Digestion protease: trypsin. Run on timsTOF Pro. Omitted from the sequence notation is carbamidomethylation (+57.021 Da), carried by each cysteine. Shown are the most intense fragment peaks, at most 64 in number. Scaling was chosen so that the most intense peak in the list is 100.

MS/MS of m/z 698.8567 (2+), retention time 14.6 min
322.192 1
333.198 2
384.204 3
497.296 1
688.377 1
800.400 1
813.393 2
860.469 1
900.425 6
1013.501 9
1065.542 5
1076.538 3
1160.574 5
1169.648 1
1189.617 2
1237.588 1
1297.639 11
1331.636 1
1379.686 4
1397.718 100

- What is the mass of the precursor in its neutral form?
  1395.699 Da, calculated as (m/z − 1.00728) × 2.

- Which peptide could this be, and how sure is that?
  * VHFLSTDGDHLR (prob. 99%)

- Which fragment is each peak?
    384.204 b3
  497.296 b4
  800.400 b7
  813.393 y7
  900.425 y8
  1013.501 y9
  1160.574 y10
  1297.639 y11

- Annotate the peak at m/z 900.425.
  m/z 900.425 is labelled y8, which refers to the last 8 residues (STDGDHLR), charge 1+.

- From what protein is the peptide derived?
  Palmitoyl-protein thioesterase 1 (L916_16434, W2I8T5), residues 323 to 334; the same sequence is also encoded elsewhere (other genes: 2).